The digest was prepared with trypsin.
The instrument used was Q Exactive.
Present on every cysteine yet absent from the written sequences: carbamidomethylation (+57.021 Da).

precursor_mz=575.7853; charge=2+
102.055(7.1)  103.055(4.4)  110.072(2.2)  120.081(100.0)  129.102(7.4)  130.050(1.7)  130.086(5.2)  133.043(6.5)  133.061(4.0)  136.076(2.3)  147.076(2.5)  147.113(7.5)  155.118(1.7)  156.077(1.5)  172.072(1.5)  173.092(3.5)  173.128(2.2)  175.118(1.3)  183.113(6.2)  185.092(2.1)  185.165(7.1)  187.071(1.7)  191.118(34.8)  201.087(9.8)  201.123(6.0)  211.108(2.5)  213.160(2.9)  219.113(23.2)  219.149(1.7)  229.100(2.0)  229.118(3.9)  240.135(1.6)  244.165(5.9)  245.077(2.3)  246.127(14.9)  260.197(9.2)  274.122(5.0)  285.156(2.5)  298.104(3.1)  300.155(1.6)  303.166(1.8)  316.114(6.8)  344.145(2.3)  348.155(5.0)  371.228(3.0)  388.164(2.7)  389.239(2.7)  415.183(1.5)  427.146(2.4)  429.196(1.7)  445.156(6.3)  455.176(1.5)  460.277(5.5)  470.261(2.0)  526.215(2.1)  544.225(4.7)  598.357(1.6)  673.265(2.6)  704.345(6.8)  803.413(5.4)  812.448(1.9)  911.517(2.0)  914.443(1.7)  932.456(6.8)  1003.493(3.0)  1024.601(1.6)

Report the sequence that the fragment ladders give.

Neutral mass 1149.556 Da (precursor m/z 575.7853, 2+).

y series, read from the C-terminus, starting from water plus a proton (19.018):
y1 147.113: +128.095 = K
y2 260.197: +113.084 = L/I
y3 389.239: +129.042 = E
y4 460.277: +71.038 = A
y6 704.345: +244.068 = a gap consistent with D + E
y7 803.413: +99.068 = V
y8 932.456: +129.043 = E
y9 1003.493: +71.037 = A
Between the last y ion and the whole peptide (MH+): 147.07 = F

b series, N-terminal end first, starting from the mass of a proton (1.007):
b2 219.113: +218.106 = a gap consistent with A + F
b3 348.155: +129.042 = E

Putting the steps together: FAEV<gap 244.068>AELK. This is not a full sequence. Leu and Ile weigh the same, so both are written L.

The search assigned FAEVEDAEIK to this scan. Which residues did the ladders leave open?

244.068 = ED (calculated 244.070)
Total: 1149.555 Da calculated, 1149.556 Da from the precursor.

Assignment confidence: confident
Annotation: 102.055 immonium E | 120.081 immonium F | 129.102 y1-H2O | 130.086 y1-NH3 | 147.113 y1 | 173.092 int. AE-CO | 187.071 int. DA | 191.118 a2 | 201.087 int. AE | 201.123 int. EV-CO | 211.108 int. EV-H2O | 219.113 b2 | 229.118 int. EV | 245.077 int. ED | 260.197 y2 | 298.104 int. EDA-H2O | 300.155 int. AEV | 316.114 int. EDA | 344.145 int. VED | 348.155 b3 | 371.228 y3-H2O | 389.239 y3 | 415.183 int. VEDA | 429.196 int. AEVE | 445.156 int. EDAE | 460.277 y4 | 704.345 y6 | 803.413 y7 | 914.443 y8-H2O | 932.456 y8 | 1003.493 y9